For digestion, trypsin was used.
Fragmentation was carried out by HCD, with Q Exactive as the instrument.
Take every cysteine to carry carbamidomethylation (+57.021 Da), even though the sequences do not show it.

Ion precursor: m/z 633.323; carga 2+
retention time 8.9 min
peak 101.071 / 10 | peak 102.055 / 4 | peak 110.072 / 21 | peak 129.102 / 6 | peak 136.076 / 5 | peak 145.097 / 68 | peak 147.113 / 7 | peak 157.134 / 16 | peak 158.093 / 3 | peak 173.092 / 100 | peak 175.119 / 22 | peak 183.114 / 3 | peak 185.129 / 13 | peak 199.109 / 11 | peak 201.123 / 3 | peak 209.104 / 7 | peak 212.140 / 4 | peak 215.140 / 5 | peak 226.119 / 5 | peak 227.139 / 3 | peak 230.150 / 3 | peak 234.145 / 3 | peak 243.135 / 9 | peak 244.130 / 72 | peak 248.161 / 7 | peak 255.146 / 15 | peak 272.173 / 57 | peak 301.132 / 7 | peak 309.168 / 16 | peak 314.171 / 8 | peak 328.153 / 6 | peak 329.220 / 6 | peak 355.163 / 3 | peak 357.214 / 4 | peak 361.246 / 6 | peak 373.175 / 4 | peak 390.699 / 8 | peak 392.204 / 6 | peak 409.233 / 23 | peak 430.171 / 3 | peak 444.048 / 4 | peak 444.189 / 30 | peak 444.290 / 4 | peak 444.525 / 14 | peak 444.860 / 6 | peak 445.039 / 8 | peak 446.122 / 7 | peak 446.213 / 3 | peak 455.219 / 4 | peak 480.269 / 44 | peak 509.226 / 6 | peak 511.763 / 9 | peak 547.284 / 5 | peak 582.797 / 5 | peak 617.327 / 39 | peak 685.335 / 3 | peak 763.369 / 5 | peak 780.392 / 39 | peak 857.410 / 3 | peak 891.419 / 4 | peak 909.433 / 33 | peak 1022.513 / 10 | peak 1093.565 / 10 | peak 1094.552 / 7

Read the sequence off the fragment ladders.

With a charge of 2+, the precursor at m/z 633.323 amounts to 1264.631 Da as a neutral molecule.

Take water plus a proton (19.018) as the start and read the y series from the C-terminus:
y1 175.119: +156.101 = R
y2 272.173: +97.054 = P
y3 409.233: +137.060 = H
y4 480.269: +71.036 = A
y5 617.327: +137.058 = H
y6 780.392: +163.065 = Y
y7 909.433: +129.041 = E
y8 1022.513: +113.080 = L/I
y9 1093.565: +71.052 = A
Intact peptide (MH+) less the final y ion: 172.07 = possibly A + T

b ions, from the N-terminus, starting at a proton (1.007):
b2 173.092: +172.085 = possibly A + T
b3 244.130: +71.038 = A
b4 357.214: +113.084 = L/I
b? 857.410: +500.196 = residues left unassigned
Last b -> MH+ - H2O (whole peptide): 390.22 = residues left unassigned

These steps get as far as (172.085 Da)ALEYHAHPR, leaving the gaps open. L stands for leucine or isoleucine, which have the same mass.

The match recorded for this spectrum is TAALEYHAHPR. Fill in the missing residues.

TA accounts for the 172.085 gap (calc. 172.085).
Total: 1264.631 Da calculated, 1264.631 Da from the precursor.

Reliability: secure, 99%
Identified fragments:
- 175.119: y1
- 272.173: y2
- 409.233: y3
- 480.269: y4
- 617.327: y5
- 309.168: y5^2+
- 780.392: y6
- 390.699: y6^2+
- 909.433: y7
- 455.219: y7^2+
- 1022.513: y8
- 511.763: y8^2+
- 1093.565: y9
- 547.284: y9^2+
- 582.797: y10^2+
- 173.092: b2
- 244.130: b3
- 357.214: b4
- 857.410: b8
- 158.093: y1-17
- 255.146: y2-17
- 392.204: y3-17
- 763.369: y6-17
- 891.419: y7-18
- 446.213: y7-18^2+
- 226.119: b3-18
- 145.097: a2
- 329.220: a4
- 157.134: int(AL-28)
- 185.129: int(AL)
- 209.104: int(HA)
- 215.140: int(LE-28)
- 243.135: int(LE)
- 301.132: int(YH)
- 314.171: int(ALE)
- 430.171: int(EYH)
- 509.226: int(YHAH)
- 102.055: immonium E
- 110.072: immonium H
- 136.076: immonium Y